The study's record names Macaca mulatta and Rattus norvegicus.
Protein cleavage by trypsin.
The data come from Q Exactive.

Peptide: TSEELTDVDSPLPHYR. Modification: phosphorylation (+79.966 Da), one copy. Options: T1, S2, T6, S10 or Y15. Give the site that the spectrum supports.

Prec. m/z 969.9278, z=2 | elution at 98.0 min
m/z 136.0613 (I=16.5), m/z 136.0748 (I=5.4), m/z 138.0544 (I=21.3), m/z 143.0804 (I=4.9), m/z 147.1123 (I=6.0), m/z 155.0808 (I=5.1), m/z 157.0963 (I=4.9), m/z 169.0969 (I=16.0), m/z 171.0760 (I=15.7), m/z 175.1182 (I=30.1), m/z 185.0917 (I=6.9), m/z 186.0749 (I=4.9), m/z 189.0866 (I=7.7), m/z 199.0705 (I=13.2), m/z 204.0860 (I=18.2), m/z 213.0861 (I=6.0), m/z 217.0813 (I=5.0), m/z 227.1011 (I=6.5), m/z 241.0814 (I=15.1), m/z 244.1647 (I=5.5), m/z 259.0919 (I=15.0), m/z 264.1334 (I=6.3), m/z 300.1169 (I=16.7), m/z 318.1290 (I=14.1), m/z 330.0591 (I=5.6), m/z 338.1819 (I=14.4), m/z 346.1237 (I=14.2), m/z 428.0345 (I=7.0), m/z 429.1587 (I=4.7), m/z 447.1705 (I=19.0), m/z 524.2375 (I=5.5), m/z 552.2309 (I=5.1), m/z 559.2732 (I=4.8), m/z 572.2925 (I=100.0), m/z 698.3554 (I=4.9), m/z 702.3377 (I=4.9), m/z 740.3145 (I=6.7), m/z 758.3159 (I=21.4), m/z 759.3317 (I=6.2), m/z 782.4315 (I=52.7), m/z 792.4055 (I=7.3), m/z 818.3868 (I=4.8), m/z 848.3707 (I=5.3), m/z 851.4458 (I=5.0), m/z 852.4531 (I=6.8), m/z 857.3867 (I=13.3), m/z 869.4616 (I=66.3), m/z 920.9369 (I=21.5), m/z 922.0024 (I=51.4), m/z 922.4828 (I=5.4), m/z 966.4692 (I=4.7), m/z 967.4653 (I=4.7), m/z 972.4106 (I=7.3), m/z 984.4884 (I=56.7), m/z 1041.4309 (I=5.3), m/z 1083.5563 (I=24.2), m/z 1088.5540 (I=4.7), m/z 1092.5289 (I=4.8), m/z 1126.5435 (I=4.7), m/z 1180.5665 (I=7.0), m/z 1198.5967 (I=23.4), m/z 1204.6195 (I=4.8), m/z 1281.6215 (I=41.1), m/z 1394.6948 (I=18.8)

The modification sits at T6, so the peptide is TSEELT[Phospho]DVDSPLPHYR. T6 accounts for b_2 at 189.0866, b_3 at 318.1290 and b_4 at 447.1705, which S2 cannot do. What is seen for y_7 at 869.4616, y_8 at 984.4884 and y_9 at 1083.5563 fits T6 and does not fit S10. The signal assigned to b_2 at 189.0866, b_3 at 318.1290 and b_4 at 447.1705 is compatible with T6 and not with T1.

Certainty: 0.99
Explained peaks: y_4 at 572.2925 | y_7 at 869.4616 | y_8 at 984.4884 | y_6 at 782.4315 | y_11-H3PO4 at 1281.6215 | y_1 at 175.1182 | y_9 at 1083.5563 | p-H3PO4 2+ at 920.9369 | b_7-H3PO4 at 758.3159 | b_4 at 447.1705 | y_12-H3PO4 at 1394.6948 | b_3-H2O at 300.1169 | b_2-H2O at 171.0760 | internal EE-H2O at 241.0814 | internal EE at 259.0919 | y_2 at 338.1819 | internal SEE at 346.1237 | b_3 at 318.1290 | b_8-H3PO4 at 857.3867 | internal SE-H2O at 199.0705 | b_2 at 189.0866 | b_9-H3PO4 at 972.4106 | y_10-H2O at 1180.5665 | internal SP at 185.0917 | Imm-Y at 136.0748 | internal SE at 217.0813 | y_7-H2O at 851.4458 | internal SP-CO at 157.0963 | y_8-NH3 at 967.4653 | y_8-H2O at 966.4692 | b_4-H2O at 429.1587